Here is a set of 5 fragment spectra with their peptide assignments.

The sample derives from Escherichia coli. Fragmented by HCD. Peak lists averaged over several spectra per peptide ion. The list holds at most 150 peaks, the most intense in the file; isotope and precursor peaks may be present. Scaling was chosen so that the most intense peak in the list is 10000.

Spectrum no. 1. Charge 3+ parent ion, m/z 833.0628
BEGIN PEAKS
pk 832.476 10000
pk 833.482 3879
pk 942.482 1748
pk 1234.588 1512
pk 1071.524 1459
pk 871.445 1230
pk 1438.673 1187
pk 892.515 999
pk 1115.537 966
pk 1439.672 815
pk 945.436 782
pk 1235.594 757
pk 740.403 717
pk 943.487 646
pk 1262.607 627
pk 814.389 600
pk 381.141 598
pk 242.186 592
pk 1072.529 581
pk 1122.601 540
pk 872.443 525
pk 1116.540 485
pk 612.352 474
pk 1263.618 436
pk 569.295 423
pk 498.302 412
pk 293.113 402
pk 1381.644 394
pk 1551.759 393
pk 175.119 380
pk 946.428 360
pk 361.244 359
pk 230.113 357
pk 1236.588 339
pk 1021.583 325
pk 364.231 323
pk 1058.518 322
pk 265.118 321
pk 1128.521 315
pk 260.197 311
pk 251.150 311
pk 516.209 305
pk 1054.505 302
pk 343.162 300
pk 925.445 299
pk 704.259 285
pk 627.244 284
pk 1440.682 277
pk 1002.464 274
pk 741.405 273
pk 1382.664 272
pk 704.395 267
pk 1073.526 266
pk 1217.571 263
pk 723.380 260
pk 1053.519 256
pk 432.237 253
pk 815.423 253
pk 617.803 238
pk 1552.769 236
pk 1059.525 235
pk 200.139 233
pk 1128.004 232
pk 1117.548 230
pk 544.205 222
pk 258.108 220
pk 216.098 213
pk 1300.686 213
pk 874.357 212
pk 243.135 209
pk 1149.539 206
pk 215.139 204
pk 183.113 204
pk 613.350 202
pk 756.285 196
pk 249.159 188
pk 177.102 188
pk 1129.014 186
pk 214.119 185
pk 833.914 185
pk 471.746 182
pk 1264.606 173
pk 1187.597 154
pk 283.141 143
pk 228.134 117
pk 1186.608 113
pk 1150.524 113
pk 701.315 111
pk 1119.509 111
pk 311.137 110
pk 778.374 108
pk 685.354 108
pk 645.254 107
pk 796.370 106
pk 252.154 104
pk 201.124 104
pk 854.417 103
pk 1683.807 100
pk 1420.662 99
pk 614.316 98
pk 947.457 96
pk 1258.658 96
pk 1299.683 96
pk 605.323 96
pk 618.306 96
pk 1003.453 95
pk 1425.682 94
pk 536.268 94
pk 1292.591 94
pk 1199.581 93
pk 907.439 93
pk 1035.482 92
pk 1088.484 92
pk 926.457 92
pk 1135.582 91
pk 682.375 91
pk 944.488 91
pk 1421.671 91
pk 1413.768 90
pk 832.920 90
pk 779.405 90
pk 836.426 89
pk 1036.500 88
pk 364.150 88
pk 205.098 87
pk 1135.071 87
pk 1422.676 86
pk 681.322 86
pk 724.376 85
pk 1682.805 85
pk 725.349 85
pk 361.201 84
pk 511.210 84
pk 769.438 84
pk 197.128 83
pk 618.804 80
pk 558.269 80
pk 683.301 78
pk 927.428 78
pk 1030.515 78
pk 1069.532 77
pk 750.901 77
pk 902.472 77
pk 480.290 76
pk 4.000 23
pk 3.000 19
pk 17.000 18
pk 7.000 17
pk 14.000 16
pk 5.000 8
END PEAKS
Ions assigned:
242.186 b2
243.135 b5(2+)
258.108 internal-GEA
260.197 y2
361.244 y3
364.150 internal-YEA
480.290 y4-H2O
498.302 y4
558.269 b11(2+)
614.316 b6
683.301 y11-NH3(2+)
685.354 b7
723.380 y6-H2O
724.376 y6-H2O iso1
796.370 b8-H2O
814.389 b8
854.417 y7-H2O
925.445 y8-H2O
926.457 y8-H2O iso1
927.428 b9-H2O
945.436 b9
946.428 b9 iso1
1030.515 a10
1035.482 y18(2+)
1054.505 y9-H2O
1058.518 b10
1059.525 b10 iso1
1115.537 b11
1116.540 b11 iso1
1117.548 b11 iso2
1119.509 b20(2+)
1128.521 y20(2+)
1129.014 y20(2+) iso1
1217.571 y10-H2O
1262.607 b12
1263.618 b12 iso1
1264.606 b12 iso2
1425.682 b13
1683.807 y14
Putative peptide: IKGEGEAEMLGFYEAMQN(+0.98)HTIK
Match confidence: 90%
Alternatives: IKGEGEAEMLGFYEAMQ(+0.98)NHTIK [5%]
Same sequence; the site is what is uncertain.

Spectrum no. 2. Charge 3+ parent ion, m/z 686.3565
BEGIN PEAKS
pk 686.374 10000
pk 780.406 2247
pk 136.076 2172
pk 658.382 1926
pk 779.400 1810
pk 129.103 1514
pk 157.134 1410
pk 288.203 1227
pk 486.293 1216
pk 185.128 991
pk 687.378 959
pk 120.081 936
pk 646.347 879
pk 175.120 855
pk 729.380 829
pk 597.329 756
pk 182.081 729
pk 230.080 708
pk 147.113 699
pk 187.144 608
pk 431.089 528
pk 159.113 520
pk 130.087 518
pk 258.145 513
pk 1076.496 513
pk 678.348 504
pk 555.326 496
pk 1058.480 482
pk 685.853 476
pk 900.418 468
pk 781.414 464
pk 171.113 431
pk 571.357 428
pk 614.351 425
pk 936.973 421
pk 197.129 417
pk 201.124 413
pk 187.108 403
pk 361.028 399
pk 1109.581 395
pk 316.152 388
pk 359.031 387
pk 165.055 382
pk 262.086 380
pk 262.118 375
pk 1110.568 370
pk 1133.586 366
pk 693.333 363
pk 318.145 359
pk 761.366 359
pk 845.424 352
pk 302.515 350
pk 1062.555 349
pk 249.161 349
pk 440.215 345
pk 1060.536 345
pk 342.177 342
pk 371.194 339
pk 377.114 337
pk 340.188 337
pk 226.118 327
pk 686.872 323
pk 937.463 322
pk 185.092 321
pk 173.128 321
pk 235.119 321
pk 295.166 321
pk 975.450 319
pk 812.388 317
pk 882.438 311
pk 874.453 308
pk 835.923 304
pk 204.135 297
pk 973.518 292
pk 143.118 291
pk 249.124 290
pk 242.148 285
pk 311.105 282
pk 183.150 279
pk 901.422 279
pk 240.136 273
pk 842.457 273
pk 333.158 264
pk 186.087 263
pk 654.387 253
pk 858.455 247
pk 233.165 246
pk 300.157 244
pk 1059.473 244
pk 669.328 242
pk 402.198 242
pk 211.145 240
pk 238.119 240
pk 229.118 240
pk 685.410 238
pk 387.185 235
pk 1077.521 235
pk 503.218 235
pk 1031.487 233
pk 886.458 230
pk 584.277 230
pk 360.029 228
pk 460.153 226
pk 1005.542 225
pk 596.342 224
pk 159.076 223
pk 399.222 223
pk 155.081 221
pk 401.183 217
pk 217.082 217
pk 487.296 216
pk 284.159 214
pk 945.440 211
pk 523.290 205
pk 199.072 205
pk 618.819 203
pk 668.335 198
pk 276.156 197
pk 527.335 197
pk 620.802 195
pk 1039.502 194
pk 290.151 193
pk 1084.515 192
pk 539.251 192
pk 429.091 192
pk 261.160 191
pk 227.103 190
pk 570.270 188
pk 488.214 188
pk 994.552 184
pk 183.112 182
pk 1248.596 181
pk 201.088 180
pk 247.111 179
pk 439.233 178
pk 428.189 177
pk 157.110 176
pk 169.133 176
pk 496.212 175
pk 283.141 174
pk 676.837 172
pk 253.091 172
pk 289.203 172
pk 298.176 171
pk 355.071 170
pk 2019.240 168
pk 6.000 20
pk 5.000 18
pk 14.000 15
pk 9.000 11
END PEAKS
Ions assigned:
129.103 y1-H2O
130.087 y1-NH3
136.076 Imm-Y
147.113 y1
157.134 a2
185.128 b2
258.145 y2-H2O
276.156 y2
340.188 internal-PLE
486.293 y4
487.296 y4 iso1
596.342 y5-H2O
597.329 y5-NH3
614.351 y5
654.387 b7-H2O
693.333 y12(2+)
729.380 y6
779.400 y14(2+)
835.923 y15(2+)
842.457 y7
882.438 b17-H2O(2+)
886.458 y16(2+)
936.973 y17(2+)
937.463 y17(2+) iso1
1005.542 y8
1062.555 y9
1133.586 y10
1248.596 y11
Putative peptide: IATTITAHDAGYIDQPLEK
Match confidence: 99%

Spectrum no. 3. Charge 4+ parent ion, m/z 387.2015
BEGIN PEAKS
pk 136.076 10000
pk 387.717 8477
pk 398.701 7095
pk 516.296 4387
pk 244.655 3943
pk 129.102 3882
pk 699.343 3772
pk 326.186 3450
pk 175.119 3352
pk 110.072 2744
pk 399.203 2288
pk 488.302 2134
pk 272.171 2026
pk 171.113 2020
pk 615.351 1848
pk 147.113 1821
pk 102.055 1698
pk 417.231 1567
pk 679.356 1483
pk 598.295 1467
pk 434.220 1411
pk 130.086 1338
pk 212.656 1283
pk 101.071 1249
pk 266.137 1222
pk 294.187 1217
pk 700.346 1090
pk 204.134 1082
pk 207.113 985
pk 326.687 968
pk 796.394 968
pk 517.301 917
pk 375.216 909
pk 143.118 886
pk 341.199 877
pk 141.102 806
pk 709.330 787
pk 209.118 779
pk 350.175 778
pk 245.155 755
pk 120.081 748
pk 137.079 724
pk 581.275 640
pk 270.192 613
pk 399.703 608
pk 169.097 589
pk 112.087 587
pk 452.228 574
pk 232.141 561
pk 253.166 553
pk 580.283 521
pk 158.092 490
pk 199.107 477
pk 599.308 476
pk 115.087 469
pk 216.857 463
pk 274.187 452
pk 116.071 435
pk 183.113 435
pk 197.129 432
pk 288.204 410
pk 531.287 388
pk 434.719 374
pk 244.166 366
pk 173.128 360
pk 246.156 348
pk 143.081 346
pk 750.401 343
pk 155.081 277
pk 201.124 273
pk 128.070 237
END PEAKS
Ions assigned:
101.071 Imm-Q
102.055 Imm-E
110.072 Imm-H
112.087 Imm-R-NH3
129.102 y1-H2O
130.086 y1-NH3
136.076 Imm-Y
137.079 Imm-Y iso1
141.102 internal-AP-CO
147.113 y1
169.097 internal-AP
171.113 internal-PT-CO
199.107 internal-PT
204.134 y2
209.118 b3(2+)
253.166 b2-NH3
266.137 y7(3+)
270.192 b2
350.175 y6(2+)
398.701 y7(2+)
399.203 y7(2+) iso1
399.703 y7(2+) iso2
417.231 b3
434.220 y8(2+)
434.719 y8(2+) iso1
452.228 y4-H2O
488.302 a4
516.296 b4
517.301 b4 iso1
580.283 y5-H2O
598.295 y5
599.308 y5 iso1
679.356 b5
699.343 y6
700.346 y6 iso1
750.401 b6
796.394 y7
Putative peptide: IRM(+15.99)VYAPTQEHGK
Match confidence: 99%

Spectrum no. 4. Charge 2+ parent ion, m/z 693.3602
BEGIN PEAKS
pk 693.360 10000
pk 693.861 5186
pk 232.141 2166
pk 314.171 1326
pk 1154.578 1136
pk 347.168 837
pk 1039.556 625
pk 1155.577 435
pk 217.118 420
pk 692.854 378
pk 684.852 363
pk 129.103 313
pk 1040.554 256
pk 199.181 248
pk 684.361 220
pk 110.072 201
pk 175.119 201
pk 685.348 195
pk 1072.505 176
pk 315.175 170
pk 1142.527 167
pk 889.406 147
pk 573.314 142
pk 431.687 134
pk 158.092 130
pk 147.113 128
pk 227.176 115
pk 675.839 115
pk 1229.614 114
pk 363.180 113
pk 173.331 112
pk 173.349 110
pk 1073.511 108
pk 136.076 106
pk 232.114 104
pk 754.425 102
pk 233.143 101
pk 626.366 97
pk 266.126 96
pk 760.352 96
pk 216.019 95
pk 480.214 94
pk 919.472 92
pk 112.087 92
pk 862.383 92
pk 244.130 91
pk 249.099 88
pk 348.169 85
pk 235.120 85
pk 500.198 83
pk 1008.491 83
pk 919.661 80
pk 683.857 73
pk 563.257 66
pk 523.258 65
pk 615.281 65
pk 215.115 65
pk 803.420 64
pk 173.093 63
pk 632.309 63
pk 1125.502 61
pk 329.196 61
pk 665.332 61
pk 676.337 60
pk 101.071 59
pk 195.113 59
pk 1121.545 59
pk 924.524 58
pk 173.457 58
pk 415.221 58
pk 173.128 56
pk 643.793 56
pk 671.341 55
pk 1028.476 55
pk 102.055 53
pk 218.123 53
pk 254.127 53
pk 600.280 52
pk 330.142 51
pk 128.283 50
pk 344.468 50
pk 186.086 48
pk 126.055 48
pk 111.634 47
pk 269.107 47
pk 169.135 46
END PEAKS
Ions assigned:
101.071 Imm-Q
102.055 Imm-E
112.087 Imm-R-NH3
158.092 y1-NH3
175.119 y1
186.086 internal-QG
199.181 a2
215.115 y2-NH3
227.176 b2
232.141 y2
233.143 y2 iso1
330.142 y3-NH3
347.168 y3
348.169 y3 iso1
523.258 y9(2+)
615.281 y6-NH3
626.366 b5
632.309 y6
684.361 precursor-H2O(2+)
684.852 precursor-NH3(2+)
685.348 precursor-NH3(2+) iso1
693.360 precursor(2+)
693.861 precursor(2+) iso1
754.425 b6
760.352 y7
889.406 y8
924.524 b8
1028.476 y9-NH3
1039.556 b9
1040.554 b9 iso1
1142.527 y10-NH3
1154.578 b10
1155.577 b10 iso1
Putative peptide: ILNREQGLDDGR
Match confidence: 99%

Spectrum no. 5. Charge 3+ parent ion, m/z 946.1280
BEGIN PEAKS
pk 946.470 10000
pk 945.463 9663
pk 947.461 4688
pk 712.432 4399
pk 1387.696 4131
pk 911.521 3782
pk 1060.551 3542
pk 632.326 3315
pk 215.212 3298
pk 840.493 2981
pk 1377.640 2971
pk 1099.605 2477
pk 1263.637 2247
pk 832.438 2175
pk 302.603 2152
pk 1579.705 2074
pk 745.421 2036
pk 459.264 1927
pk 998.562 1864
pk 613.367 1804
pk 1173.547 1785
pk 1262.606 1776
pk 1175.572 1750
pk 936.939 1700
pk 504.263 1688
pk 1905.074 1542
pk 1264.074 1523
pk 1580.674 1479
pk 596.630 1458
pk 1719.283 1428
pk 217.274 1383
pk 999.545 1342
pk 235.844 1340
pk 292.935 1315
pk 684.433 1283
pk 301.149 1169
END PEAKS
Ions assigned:
504.263 y4
613.367 b5
632.326 y5
684.433 a6
712.432 b6
745.421 y6
832.438 y7
840.493 b7
911.521 b8
936.939 b18-NH3(2+)
998.562 b9
1060.551 y9
1099.605 b10
1175.572 y10
1262.606 y11
1377.640 y12
1579.705 y14
Putative peptide: IRELTVQASTGTN(+0.98)SDSDLDSIQDEIK
Match confidence: 99%